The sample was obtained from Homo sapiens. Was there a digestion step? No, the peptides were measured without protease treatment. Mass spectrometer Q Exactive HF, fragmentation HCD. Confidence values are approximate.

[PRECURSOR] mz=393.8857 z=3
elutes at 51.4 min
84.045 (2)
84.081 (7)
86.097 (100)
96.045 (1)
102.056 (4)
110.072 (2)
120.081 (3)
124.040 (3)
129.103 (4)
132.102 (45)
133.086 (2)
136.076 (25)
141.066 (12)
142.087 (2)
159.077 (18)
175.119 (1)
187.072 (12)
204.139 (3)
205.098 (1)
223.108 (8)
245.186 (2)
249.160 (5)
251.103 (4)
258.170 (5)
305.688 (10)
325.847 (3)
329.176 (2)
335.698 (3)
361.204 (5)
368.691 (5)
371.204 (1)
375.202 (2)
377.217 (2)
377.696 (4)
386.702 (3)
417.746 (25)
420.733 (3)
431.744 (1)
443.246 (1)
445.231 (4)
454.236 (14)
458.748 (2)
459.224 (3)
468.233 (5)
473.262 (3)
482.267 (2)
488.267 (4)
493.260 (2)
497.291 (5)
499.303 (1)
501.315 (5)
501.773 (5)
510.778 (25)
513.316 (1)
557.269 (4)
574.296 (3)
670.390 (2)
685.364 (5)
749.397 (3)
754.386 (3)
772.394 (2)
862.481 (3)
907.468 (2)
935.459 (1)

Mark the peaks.
y1 (132.10); y2 (245.19); y8 2+ (497.29); b2 (187.07); b5 (557.27); b6 (685.36); b7 (772.39); b7 2+ (386.70); b8 (935.46); b8 2+ (468.23); b7-H2O (754.39); b7-H2O 2+ (377.70); b8-H2O 2+ (459.22); a2 (159.08); a8 (907.47); SY-CO internal (223.11); SY internal (251.10); VRD internal (371.20); VRDK internal (499.30); Imm-E-H2O (84.05); Imm-K-NH3 (84.08); Imm-L/I (86.10); Imm-E (102.06); Imm-Y (136.08)

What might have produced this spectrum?
GEVRDKSYLL - confident, 99%

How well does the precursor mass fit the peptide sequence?
With a calculated m/z of 393.8838, the error comes to +4.9 ppm.

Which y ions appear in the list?
y1, y2 and y8.

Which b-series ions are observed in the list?
b2, b5, b6, b7 and b8.

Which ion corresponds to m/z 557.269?
The peak at m/z 557.269 is the ion b5, which here means the first 5 residues (GEVRD), charge 1+.